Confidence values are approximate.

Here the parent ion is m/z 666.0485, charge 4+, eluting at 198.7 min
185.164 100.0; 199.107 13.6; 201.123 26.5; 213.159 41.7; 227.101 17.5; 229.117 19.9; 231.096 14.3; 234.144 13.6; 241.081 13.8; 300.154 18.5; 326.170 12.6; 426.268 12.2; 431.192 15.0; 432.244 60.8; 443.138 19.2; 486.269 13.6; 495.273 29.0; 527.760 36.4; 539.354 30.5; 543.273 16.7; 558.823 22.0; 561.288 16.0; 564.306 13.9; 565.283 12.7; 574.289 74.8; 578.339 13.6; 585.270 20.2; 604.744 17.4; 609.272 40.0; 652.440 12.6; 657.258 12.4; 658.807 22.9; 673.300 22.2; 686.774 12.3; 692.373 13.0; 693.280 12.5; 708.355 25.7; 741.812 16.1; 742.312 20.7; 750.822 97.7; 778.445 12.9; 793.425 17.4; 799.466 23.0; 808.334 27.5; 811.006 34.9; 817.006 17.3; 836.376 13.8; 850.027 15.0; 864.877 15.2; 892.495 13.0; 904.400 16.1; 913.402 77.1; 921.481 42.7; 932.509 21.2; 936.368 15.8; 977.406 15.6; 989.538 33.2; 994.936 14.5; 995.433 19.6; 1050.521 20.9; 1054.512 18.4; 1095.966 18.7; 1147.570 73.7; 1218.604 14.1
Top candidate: IVEESDYPIDPQTWNQFEPTSK + a potassium ion in place of a proton (+37.956 Da) (site open)
Est. probability: 0.40
Runners-up: none of these [0.60]
Neutral mass: 2660.165 Da
What each peak is: y2 (234.144); y4 (432.244); y5 (561.288); y6 (708.355); y13(2+) (808.334); y14(2+) (864.877); y15(2+) (913.402); y16(2+) (994.936); y18(2+) (1095.966); b2 (213.159); b6 (673.300); b7 (836.376); y5-18 (543.273); y15-18(2+) (904.400); a2 (185.164); y16(2+) iso1 (995.433)

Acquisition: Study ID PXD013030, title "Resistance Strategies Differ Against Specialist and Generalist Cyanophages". Experimental condition: organism: Synechococcus; treatment: cyanophage infection. Digestion protease: trypsin. Spectra were acquired by HCD fragmentation; the instrument was Q Exactive.